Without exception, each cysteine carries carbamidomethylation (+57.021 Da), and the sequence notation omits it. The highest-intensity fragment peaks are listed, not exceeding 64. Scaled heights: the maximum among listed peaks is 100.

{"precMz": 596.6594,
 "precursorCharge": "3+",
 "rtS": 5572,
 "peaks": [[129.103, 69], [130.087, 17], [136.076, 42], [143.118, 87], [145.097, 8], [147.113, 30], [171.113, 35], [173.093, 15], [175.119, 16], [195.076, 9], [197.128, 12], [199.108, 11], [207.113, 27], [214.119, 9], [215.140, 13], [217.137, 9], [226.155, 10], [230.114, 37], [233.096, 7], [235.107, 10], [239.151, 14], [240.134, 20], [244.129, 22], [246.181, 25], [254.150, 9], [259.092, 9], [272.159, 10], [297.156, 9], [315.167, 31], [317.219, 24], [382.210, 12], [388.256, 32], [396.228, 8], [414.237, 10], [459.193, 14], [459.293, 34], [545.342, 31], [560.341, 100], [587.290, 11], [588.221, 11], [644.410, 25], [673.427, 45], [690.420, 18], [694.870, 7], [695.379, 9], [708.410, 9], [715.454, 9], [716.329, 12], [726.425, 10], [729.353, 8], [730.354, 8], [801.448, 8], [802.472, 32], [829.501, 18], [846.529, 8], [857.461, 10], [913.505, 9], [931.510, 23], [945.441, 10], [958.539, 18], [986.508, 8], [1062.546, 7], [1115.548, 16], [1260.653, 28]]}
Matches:
#1 GLTQKPTMEEITAAAVK (prob. 99%)
PTMs: none
Elemental formula: C77H134N20O26S
Calculated mass: 1786.9499 Da
Error: +3.6 ppm
Protein match: Antigen peptide transporter 1 (TAP1, Q03518)
Position in protein: 602-618
Assignments: 129.103 = y1-18 | 130.087 = y1-17 | 143.118 = a2 | 145.097 = TA-28 internal | 147.113 = y1 | 171.113 = b2 | 173.093 = TA internal | 197.128 = LT-18 internal | 199.108 = PT internal | 214.119 = AAA internal | 215.140 = LT internal | 226.155 = KP internal | 230.114 = TQ internal | 233.096 = TM internal | 244.129 = TAA internal | 246.181 = y2 | 254.150 = b3-18 | 259.092 = EE internal | 272.159 = b3 | 315.167 = TAAA internal | 317.219 = y3 | 382.210 = b4-18 | 388.256 = y4 | 459.193 = PTME internal | 459.293 = y5 | 560.341 = y6 | 673.427 = y7 | 694.870 = y13^2+ | 708.410 = b7-18 | 802.472 = y8 | 857.461 = b8 | 913.505 = y9-18 | 931.510 = y9 | 986.508 = b9 | 1062.546 = y10 | 1115.548 = b10 | 1260.653 = y12

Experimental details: Sampled organism(s): Homo sapiens. Recorded for this sample: material: colon mucosa biopsy (sigmoid); clinical group: ulcerative colitis (non-inflamed tissue); method: nanoLC C18, Q Exactive Plus, positive DDA, label-free. Acquired with HCD fragmentation.